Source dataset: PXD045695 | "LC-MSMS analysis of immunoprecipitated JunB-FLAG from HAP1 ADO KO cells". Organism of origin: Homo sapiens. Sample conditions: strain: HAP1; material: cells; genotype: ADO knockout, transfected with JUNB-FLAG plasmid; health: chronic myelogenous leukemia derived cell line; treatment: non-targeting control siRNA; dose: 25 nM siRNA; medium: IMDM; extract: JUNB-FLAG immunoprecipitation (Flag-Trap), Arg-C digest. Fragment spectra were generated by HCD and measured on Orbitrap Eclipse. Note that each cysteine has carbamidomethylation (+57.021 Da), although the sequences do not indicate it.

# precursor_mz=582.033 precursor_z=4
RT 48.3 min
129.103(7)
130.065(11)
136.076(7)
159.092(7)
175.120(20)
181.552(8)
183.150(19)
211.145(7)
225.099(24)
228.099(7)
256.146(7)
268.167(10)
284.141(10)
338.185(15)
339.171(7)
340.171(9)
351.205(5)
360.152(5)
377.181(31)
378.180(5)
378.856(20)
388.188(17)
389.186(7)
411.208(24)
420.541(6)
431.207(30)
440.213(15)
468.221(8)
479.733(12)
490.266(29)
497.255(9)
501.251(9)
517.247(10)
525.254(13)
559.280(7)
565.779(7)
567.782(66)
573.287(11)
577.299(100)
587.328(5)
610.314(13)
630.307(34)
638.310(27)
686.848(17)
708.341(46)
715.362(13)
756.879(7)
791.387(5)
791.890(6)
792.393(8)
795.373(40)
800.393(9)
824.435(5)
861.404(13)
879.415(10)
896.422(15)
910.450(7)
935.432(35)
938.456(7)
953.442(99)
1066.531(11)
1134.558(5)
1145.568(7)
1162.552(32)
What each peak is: [(175.12, "y(1) +R"), (377.18, "y(3) +SD"), (490.27, "y(4) +L"), (577.30, "y(5) +S"), (708.34, "y(6) +M"), (795.37, "y(7) +S"), (896.42, "y(8) +T"), (953.44, "y(9) +G"), (1066.53, "y(10) +I"), (225.10, "b(2) +SH"), (338.19, "b(3) +L"), (501.25, "b(4) +Y"), (638.31, "b(5) +H"), (792.39, "b(7) +PG"), (879.42, "b(8) +S"), (440.21, "b(8) 2+"), (1162.55, "b(10) +PW"), (388.19, "b(10) 3+"), (630.31, "b(11) 2+ +P"), (420.54, "b(11) 3+"), (686.85, "b(12) 2+ +I"), (715.36, "b(13) 2+ +G"), (360.15, "y(3)-NH3"), (389.19, "y(7)-H2O 2+"), (935.43, "y(9)-H2O"), (468.22, "y(9)-H2O 2+"), (525.25, "y(10)-NH3 2+"), (1145.57, "y(11)-H2O"), (573.29, "y(11)-H2O 2+"), (861.40, "b(8)-H2O"), (431.21, "b(8)-H2O 2+"), (479.73, "b(9)-H2O 2+"), (756.88, "b(14)-H2O 2+"), (800.39, "b(15)-H2O 2+"), (610.31, "a(5)"), (1134.56, "a(10)"), (183.15, "PI-CO internal"), (211.15, "PI internal"), (256.15, "PW-CO internal"), (268.17, "PIG internal"), (284.14, "PW internal"), (339.17, "PGSP internal"), (136.08, "imm(Y)"), (159.09, "imm(W)")]
Best candidate: SHLYHPGSPWPIGTSMSLSDR, 99%
PTMs: none; Molecular formula: C103H153N29O31S; Theoretical neutral mass: 2324.1008 Da; Taxon: Homo sapiens; Measured neutral mass: 2324.103 Da; Order taken from the database: S1-H2, P6-G7, P9-W10, S19-D20